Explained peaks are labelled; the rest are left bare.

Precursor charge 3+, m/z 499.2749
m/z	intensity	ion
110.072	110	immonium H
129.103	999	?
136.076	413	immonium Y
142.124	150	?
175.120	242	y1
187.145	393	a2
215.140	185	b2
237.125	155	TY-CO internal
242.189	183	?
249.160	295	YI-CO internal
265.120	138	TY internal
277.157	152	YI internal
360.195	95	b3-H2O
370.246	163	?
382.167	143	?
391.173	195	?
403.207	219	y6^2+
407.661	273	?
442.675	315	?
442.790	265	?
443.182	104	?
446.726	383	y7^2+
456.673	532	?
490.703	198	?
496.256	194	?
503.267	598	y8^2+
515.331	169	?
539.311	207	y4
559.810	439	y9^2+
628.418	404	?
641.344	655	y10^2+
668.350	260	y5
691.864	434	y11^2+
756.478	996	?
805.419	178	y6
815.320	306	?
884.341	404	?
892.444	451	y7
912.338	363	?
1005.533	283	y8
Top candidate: LTYIISHEHQVR
Estimated confidence: near certain, 99%
Other candidates: none
Modified residues: none; Intensity explained: 50%; Bond coverage: 9 of 11; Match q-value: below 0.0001; Observed mass: 1494.803 Da; Residues the ladder does not order: H9-V11

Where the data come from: The sample: material: cells; genotype: wild type; treatment: electron donor: ethanol; dose: 20 mM; medium: sulfate basal medium with cobalt and vitamin B12; time: mid-exponential phase. The enzyme used for digestion was trypsin. The instrument in this experiment was Orbitrap Exploris 480; ions were fragmented by HCD.